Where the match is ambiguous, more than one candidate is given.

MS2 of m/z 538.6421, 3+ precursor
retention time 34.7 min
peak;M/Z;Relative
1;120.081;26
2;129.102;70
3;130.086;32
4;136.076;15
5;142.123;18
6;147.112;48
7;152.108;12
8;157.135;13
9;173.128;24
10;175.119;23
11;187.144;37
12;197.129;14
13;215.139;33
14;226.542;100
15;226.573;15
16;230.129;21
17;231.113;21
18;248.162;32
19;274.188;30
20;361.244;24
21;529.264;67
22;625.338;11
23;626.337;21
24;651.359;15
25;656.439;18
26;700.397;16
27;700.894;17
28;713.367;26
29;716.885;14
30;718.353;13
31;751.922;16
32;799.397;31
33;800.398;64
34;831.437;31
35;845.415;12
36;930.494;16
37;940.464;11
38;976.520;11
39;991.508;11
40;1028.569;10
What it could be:
#1 ITVGSKEENPVVLTK: 90%
PTMs: none; Precursor mass error: +0.5 ppm; Matched intensity: 34%; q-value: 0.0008
Matched peaks: y1-H2O 129.102, y1 147.112, a2 187.144, b2 215.139, y1-NH3 130.086, y2 248.162, y3 361.244, y6 656.439, y13 2+ iso1 700.894, y13 2+ 700.397, b2-H2O 197.129, y9 1028.569

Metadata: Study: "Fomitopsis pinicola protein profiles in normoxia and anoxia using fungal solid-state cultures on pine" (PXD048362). Source species: Fomitopsis pinicola. Proteins were digested with trypsin. Instrument of acquisition: Orbitrap Exploris 480.